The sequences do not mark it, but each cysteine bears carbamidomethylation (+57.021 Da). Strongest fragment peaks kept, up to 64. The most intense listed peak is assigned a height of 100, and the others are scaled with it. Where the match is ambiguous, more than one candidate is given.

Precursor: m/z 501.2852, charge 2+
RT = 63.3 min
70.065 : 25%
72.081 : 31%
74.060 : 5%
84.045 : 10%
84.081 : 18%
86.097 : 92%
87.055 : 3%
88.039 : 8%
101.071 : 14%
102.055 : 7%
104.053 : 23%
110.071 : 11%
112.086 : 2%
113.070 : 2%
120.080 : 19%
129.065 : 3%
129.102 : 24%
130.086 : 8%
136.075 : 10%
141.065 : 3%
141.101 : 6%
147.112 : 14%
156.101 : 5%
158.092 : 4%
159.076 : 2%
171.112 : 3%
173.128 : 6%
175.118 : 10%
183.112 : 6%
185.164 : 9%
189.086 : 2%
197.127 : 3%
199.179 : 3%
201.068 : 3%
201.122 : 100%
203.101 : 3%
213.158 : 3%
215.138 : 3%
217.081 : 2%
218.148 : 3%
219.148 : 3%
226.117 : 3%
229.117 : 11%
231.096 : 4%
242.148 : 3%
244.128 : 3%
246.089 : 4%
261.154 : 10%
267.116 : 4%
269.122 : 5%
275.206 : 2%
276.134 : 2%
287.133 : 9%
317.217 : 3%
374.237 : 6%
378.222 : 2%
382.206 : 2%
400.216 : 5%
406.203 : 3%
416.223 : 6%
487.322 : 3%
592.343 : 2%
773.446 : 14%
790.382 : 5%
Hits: {"DIGTQILNK": 0.99}
Modifications: none
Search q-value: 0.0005
Source protein: Rab7a interacting mon1-ccz1 complex subunit 1 (RIMOC1, A0A671V3B4)
Neutral mass: 1000.556 Da
Residues whose order the peaks leave open: D1-I2, G3-Q5
Identified fragments:
147.112 → y1
261.154 → y2
374.237 → y3
487.322 → y4
773.446 → y7
229.117 → b2
129.102 → y1-H2O
130.086 → y1-NH3
244.128 → y2-NH3
378.222 → y7-H2O^2
88.039 → a1
201.122 → a2
141.065 → int(GT-H2O)
159.076 → int(GT)
171.112 → int(IG)
242.148 → int(QI)
269.122 → int(GTQ-H2O)
287.133 → int(GTQ)
400.216 → int(IGTQ)
74.060 → immonium T
84.045 → immonium Q-NH3
84.081 → immonium K-NH3
86.097 → immonium L/I
87.055 → immonium N
101.071 → immonium Q

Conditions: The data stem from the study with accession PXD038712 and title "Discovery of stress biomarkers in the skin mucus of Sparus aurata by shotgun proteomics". Species of origin: Sparus aurata. The peptides come from proteins digested with trypsin. Measurements were performed with Q Exactive as the instrument.